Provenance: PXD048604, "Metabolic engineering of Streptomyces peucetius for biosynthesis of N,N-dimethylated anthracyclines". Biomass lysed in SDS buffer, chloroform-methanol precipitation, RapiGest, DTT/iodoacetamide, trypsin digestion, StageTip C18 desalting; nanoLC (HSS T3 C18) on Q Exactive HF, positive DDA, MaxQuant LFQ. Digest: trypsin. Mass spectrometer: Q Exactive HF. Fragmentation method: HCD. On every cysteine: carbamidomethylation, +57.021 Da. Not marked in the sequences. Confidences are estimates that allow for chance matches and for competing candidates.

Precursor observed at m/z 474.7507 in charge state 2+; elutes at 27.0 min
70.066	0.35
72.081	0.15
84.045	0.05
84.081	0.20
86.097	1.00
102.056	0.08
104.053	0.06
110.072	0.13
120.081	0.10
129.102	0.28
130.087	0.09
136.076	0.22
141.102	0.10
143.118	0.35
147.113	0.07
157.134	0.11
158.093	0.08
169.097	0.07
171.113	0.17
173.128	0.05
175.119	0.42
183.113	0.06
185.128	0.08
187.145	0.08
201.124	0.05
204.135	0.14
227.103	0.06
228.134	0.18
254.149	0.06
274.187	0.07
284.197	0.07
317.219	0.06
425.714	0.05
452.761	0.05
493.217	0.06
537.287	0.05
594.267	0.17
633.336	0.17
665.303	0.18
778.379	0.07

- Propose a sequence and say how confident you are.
  GILATCSAR (confidence 0.99)

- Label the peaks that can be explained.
  86.097 [Imm-L/I], 143.118 [a2], 157.134 [int. LA-CO], 158.093 [y1-NH3], 171.113 [b2], 175.119 [y1], 185.128 [int. LA], 284.197 [b3], 493.217 [y4], 594.267 [y5], 665.303 [y6]

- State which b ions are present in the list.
  b2 and b3.